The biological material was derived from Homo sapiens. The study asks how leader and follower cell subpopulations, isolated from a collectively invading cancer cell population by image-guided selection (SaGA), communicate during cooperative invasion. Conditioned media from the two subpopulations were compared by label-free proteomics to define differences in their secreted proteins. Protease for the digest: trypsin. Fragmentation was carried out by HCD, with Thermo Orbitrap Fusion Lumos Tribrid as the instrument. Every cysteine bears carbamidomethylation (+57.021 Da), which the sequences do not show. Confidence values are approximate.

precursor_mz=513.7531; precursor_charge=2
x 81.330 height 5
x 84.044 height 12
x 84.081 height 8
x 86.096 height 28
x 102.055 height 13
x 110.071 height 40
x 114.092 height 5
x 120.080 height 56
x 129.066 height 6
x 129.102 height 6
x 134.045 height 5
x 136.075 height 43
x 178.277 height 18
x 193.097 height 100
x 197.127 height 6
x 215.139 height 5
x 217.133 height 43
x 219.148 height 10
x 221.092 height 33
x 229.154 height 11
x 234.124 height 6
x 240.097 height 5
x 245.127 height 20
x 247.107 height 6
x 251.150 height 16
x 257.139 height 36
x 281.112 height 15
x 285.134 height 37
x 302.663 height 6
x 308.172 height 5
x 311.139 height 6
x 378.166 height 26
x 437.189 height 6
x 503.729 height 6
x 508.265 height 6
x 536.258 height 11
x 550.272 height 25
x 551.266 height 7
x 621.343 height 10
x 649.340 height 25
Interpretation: IHGQNVPFD
Confidence in the match: 99%
Also possible: none
Modified residues: none
Molecular formula: C46H67N13O14
Calculated mass: 1025.4930 Da
Error: -1.4 ppm
Matched intensity: 37%
Backbone bonds with an ion: 6 of 8
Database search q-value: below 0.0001
Protein match: Calsyntenin-1 (CLSTN1, O94985)
Species: Homo sapiens
Measured neutral mass: 1025.492 Da
Interpreted peaks: Q-NH3 immonium (84.044) | L/I immonium (86.096) | H immonium (110.071) | F immonium (120.080) | y_1 (134.045) | b_2 (251.150) | y_2 (281.112) | b_3 (308.172) | y_3 (378.166) | internal HGQN (437.189) | b_5 (550.272) | a_6 (621.343) | b_6 (649.340)